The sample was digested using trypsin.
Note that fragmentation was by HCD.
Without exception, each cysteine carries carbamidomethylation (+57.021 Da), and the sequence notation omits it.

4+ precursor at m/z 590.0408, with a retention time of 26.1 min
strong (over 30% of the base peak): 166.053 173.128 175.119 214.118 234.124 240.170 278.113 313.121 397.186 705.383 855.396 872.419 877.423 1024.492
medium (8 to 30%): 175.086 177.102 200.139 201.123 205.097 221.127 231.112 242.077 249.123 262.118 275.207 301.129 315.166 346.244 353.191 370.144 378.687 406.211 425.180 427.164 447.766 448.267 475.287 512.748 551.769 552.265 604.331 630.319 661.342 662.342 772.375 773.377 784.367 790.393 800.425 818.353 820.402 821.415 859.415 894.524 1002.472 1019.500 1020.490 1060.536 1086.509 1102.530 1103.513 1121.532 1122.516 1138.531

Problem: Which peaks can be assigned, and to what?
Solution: 275.21 [y_2 +KK], 346.24 [y_3 +A], 475.29 [y_4 +E], 604.33 [y_5 +E], 353.19 [y_6++ +T], 820.40 [y_7 +D], 877.42 [y_8 +G], 1024.49 [y_9 +F], 512.75 [y_9++], 1138.53 [y_10 +N], 872.42 [b_7], 1019.50 [b_8 +F], 859.42 [y_8-H2O], 784.37 [b_6-NH3], 855.40 [b_7-NH3], 1002.47 [b_8-NH3], 1102.53 [b_9-H2O], 1103.51 [b_9-NH3], 551.77 [b_9-H2O++], 552.27 [b_9-NH3++], 315.17 [int. TVN], 425.18 [int. HSEA]

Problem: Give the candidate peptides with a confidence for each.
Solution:
1) [Carbamyl]-KLYHSEAFTVNFGDTEEAKK (prob. 99%)

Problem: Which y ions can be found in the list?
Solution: y2, y3, y4, y5, y6, y7, y8, y9 and y10.

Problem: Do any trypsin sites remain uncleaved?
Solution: After K1 and K19; 2 in total.